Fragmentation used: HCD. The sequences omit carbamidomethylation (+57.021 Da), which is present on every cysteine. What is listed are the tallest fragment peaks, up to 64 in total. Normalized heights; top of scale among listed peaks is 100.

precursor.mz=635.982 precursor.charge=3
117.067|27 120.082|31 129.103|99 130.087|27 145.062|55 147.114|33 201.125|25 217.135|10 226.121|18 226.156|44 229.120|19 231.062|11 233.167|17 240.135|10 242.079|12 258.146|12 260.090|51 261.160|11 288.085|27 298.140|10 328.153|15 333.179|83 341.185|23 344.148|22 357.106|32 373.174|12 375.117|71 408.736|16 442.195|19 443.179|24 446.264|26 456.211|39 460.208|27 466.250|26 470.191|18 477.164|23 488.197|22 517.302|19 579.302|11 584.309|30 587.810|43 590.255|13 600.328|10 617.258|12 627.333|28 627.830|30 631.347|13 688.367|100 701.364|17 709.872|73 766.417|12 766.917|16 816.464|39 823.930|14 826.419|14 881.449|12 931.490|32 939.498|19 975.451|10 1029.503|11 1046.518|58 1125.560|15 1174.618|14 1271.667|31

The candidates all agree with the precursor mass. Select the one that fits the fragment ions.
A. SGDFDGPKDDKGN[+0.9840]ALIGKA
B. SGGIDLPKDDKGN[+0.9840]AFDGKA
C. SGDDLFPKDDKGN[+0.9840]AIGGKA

C, that is, SGDDLFPKDDKGN[+0.9840]AIGGKA. Counting the matched b and y ions gives 4 for A, 2 for B and 19 for C.

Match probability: 99%
Peak assignments: 688.367 = y8, 709.872 = y14²⁺, 375.117 = b4, 1046.518 = y11, 145.062 = b2, 260.090 = b3, 226.156 = int PK, 587.810 = y12²⁺, 456.211 = int PKDD, 816.464 = y9, 357.106 = b4-H2O, 931.490 = y10, 1271.667 = y13, 120.082 = imm F, 627.830 = y13-NH3²⁺, 584.309 = int PKDDK, 627.333 = y13-H2O²⁺, 460.208 = a5, 117.067 = a2, 288.085 = int GDD, 466.250 = y10²⁺, 201.125 = y2-NH3, 341.185 = int PKD, 488.197 = b5, 344.148 = int DDL, 229.120 = int DL, 470.191 = b5-H2O, 701.364 = y14-NH3²⁺, 233.167 = int LF-CO, 408.736 = y9²⁺, 766.917 = y15²⁺+i, 823.930 = y16²⁺, 1174.618 = y12, 631.347 = y7, 881.449 = y17²⁺, 766.417 = y15²⁺, 258.146 = y3-NH3, 617.258 = b6-H2O, 242.079 = b3-H2O, 231.062 = int DD, 579.302 = y12-NH3²⁺, 261.160 = int LF, 1029.503 = y11-NH3, 975.451 = b9